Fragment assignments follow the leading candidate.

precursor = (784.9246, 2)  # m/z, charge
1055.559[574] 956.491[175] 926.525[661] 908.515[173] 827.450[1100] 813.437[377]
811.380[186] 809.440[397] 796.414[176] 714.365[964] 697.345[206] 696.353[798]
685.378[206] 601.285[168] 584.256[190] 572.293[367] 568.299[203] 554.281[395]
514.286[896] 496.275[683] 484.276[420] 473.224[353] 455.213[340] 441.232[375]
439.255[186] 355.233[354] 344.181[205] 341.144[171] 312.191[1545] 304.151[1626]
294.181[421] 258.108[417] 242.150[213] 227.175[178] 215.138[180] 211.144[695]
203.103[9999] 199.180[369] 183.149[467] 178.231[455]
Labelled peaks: 203.103 [y2 +PS], 304.151 [y3 +T], 514.286 [y5 +PL], 227.175 [b2 +LL], 355.233 [b3 +Q], 484.276 [b4 +E], 714.365 [b6 +TE], 827.450 [b7 +L], 926.525 [b8 +V], 1055.559 [b9 +E], 496.275 [y5-H2O], 568.299 [b5-NH3], 696.353 [b6-H2O], 697.345 [b6-NH3], 809.440 [b7-H2O], 908.515 [b8-H2O], 199.180 [a2], 183.149 [PL-CO internal], 211.144 [PL internal], 215.138 [LT internal], 242.150 [LQ internal], 258.108 [QE internal], 294.181 [PLT-H2O internal], 312.191 [PLT internal], 344.181 [TEL internal], 439.255 [LVEP internal], 441.232 [EPLT internal], 473.224 [ETEL internal]
Shortlist: {"LLQETELVEPLTPS": "very high"}
PTMs: none
Precursor mass error: +0.1 ppm
Intensity explained: 88%
Protein match: Receptor tyrosine-protein kinase erbB-2 (ERBB2, P04626)
Species: Homo sapiens
Neutral mass: 1567.835 Da
Order not shown by the fragments: T5-E6, P10-L11, P13-S14

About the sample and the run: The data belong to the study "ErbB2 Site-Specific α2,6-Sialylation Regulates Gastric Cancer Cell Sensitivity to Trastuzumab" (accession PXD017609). This one is from Homo sapiens. Conditions of this sample: material: ErbB2 immunoprecipitate, gel band. Digestion of the proteins employed trypsin. Note that the data were acquired on Orbitrap Fusion with HCD fragmentation.